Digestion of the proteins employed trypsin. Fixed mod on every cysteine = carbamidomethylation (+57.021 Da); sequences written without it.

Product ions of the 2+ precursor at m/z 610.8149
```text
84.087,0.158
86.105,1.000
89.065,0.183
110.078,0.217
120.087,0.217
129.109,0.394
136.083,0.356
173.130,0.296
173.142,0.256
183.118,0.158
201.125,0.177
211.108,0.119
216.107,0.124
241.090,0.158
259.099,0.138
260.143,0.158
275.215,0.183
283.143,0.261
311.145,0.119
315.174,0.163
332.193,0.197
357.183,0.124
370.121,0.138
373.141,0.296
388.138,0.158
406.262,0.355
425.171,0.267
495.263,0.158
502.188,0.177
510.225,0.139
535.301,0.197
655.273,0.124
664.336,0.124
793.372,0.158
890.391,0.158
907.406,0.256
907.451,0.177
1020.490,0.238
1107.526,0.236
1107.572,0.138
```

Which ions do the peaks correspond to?
y4 (535.301), y5 (664.336), y6 (793.372), y7 (907.406), y8 (1020.490), y9 (1107.526), b2 (201.125), y7-NH3 (890.391), a2 (173.130)

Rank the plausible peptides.
  ISLNEEEMKK	99%

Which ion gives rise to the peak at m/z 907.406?
The peak at m/z 907.406 belongs to y7, i.e. the last 7 residues (NEEEMKK), charge 1+.

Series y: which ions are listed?
y4, y5, y6, y7, y8 and y9.

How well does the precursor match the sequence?
The calculated m/z comes out at 610.8132, for an error of +2.8 ppm.

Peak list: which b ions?
b2.